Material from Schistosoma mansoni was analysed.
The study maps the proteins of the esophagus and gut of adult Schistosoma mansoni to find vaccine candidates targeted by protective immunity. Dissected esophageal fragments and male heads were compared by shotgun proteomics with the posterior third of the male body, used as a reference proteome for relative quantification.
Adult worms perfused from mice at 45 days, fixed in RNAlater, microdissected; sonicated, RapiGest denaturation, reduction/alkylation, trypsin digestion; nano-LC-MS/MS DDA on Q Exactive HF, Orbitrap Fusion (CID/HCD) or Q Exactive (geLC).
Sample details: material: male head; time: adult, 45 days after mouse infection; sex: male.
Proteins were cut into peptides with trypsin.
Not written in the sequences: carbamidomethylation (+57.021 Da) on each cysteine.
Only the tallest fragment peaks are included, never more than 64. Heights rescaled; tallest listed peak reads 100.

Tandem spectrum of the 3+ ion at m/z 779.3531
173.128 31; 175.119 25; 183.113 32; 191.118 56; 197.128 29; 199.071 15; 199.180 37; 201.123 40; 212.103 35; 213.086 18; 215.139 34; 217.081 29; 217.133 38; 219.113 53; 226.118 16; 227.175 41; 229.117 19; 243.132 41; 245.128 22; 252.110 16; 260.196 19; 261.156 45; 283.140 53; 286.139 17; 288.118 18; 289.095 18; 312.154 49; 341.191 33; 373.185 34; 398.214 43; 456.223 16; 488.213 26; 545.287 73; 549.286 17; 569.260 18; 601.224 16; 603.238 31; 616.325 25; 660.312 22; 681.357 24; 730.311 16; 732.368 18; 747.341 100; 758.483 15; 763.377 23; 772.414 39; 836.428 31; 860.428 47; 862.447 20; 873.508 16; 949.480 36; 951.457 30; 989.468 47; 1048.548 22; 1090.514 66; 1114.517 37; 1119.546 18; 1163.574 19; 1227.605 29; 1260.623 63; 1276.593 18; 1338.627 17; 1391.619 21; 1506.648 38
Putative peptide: ISEAGPFQDDWTEISDFHNK
Certainty: 99%
Next best: n/a
Chemical formula: C104H146N26O36; Calculated monoisotopic mass: 2335.0393 Da; Error: -0.8 ppm; Intensity explained: 41%; Cleavages seen: 12 of 19; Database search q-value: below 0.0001; Organism: Schistosoma mansoni; Neutral mass: 2335.037 Da
Peak assignments:
747.34,y6
545.29,y4
1090.51,y9
312.15,b3-H2O
860.43,y7
989.47,y8
261.16,y2
398.21,y3
201.12,b2
1506.65,y12
373.19,int. PFQ
183.11,b2-H2O
603.24,int. PFQDD
173.13,a2
488.21,int. PFQD
660.31,y5
1391.62,y11
288.12,int. SEA
1276.59,y10
226.12,int. AGP
730.31,y6-NH3
Probably mixed in: PNAIGIDLGTTYSCVGVFQHGK [z=3] - b2 212.10, b3 283.14, y3 341.19, b7 681.36, y7 772.41